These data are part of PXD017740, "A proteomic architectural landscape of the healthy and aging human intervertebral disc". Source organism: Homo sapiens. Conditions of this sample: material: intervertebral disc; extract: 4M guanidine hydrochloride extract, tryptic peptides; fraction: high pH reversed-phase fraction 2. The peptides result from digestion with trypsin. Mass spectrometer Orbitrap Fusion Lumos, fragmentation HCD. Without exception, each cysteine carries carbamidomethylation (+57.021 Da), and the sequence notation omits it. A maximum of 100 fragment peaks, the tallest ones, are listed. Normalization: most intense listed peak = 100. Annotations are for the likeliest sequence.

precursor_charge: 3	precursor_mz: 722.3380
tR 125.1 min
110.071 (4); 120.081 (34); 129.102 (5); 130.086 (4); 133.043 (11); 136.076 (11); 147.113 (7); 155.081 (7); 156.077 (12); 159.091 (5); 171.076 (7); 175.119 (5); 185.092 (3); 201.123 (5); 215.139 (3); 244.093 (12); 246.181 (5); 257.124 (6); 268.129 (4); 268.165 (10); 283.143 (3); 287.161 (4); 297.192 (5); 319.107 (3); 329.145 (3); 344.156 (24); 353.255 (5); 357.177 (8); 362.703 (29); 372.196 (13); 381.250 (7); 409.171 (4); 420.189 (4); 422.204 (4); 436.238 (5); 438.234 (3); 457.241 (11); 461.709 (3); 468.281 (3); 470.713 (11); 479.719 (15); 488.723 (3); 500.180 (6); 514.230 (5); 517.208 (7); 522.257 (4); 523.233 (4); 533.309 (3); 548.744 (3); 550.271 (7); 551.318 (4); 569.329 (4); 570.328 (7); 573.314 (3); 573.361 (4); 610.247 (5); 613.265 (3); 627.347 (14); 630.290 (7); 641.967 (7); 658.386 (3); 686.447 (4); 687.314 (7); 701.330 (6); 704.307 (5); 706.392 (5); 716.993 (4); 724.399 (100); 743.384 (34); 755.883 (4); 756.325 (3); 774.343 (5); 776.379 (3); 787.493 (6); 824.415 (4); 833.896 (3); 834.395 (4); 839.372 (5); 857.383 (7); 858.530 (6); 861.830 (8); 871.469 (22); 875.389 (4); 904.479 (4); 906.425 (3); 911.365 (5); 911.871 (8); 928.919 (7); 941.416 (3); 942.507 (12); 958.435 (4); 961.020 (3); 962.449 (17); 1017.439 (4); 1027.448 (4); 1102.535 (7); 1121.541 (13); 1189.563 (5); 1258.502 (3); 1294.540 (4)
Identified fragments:
156.077 → y1 +H
257.124 → y2 +T
344.156 → y3 +S
457.241 → y4 +I
570.328 → y5 +L
627.347 → y6 +G
724.399 → y7 +P
362.703 → y7^2
871.469 → y8 +F
436.238 → y8^2
942.507 → y9 +A
1102.535 → y10 +C
1189.563 → y11 +S
244.093 → b2 +QD
357.177 → b3 +L
517.208 → b4 +C
630.290 → b5 +L
687.314 → b6 +G
774.343 → b7 +S
875.389 → b8 +T
1294.540 → b12
706.392 → y7-H2O
500.180 → b4-NH3
613.265 → b5-NH3
857.383 → b8-H2O
958.435 → b9-H2O
155.081 → PG internal
201.123 → IS internal
268.165 → PGL internal
319.107 → SCA internal
381.250 → PGLI internal
468.281 → PGLIS internal
569.329 → PGLIST internal
110.071 → immonium H
120.081 → immonium F
133.043 → immonium C(cam)
Interpretation: QDLCLGSTTSCAFPGLISTH
P(correct): 0.99
Modifications: only the fixed ones
Precursor mass error: -0.3 ppm
Explained intensity: 53%
Order taken from the database: Q1-D2